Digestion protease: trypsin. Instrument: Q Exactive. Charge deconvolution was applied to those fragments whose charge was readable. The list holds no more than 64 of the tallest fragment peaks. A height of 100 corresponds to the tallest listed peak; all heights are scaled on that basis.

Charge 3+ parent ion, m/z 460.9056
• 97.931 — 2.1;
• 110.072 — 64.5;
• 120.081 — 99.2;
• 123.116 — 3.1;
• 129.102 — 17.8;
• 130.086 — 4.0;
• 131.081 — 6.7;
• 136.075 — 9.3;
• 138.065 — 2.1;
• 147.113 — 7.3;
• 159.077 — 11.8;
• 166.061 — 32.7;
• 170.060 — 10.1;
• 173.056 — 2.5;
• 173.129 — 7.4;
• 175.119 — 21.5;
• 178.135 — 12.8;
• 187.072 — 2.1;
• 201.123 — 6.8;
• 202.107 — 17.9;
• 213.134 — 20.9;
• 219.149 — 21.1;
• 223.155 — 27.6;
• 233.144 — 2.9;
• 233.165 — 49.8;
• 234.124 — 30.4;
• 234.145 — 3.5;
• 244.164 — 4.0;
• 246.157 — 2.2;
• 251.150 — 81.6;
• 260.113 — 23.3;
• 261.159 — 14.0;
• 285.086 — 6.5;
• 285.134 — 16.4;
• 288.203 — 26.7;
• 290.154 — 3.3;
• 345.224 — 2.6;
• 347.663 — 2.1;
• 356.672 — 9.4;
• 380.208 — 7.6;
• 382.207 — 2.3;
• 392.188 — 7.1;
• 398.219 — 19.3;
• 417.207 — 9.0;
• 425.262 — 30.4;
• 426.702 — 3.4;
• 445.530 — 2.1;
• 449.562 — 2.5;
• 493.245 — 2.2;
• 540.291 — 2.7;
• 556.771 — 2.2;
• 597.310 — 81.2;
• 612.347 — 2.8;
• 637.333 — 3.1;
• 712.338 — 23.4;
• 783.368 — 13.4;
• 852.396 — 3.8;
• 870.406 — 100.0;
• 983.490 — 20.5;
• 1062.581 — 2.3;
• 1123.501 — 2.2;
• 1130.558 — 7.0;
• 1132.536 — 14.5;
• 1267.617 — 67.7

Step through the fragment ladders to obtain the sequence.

Converting the precursor at m/z 460.9056 (3+) to neutral mass gives 1379.695 Da.

Stepping through the y ions from the C-terminus, beginning from water plus a proton (19.018):
y1 175.119: +156.101 = R
y2 288.203: +113.084 = L/I
y3 425.262: +137.059 = H
y4 540.291: +115.029 = D
y5 597.310: +57.019 = G
y6 712.338: +115.028 = D
y7 783.368: +71.030 = A
y8 870.406: +87.038 = S
y9 983.490: +113.084 = L/I
y10 1130.558: +147.068 = F
y11 1267.617: +137.059 = H
Interval from the last y ion to the full peptide (MH+): 113.09 = L/I

b series from the N-terminal end, starting value H+ (1.007):
b2 251.150: +250.143 = a mass that would fit H + L/I
b3 398.219: +147.069 = F

For the matched peptide, LHFLSADGDHLR, the calculated mass is 1379.695 Da. The masses do not tell L from I, so that choice is not read from the ladders.

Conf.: 99%
Peaks accounted for: y1 (175.119), y2 (288.203), y3 (425.262), y3 2+ (213.134), y4 (540.291), y5 (597.310), y6 (712.338), y6 2+ (356.672), y7 (783.368), y7 2+ (392.188), y8 (870.406), y9 (983.490), y10 (1130.558), y11 (1267.617), b2 (251.150), b3 (398.219), y5-H2O 2+ (290.154), y6-H2O 2+ (347.663), y8-H2O (852.396), y8-H2O 2+ (426.702), b3-H2O (380.208), a2 (223.155), int. SA-CO (131.081), int. SA (159.077), int. DG (173.056), int. LS-CO (173.129), int. AD (187.072), int. LS (201.123), int. FL-CO (233.165), int. FL (261.159), int. HF (285.134), Imm-H (110.072), Imm-F (120.081)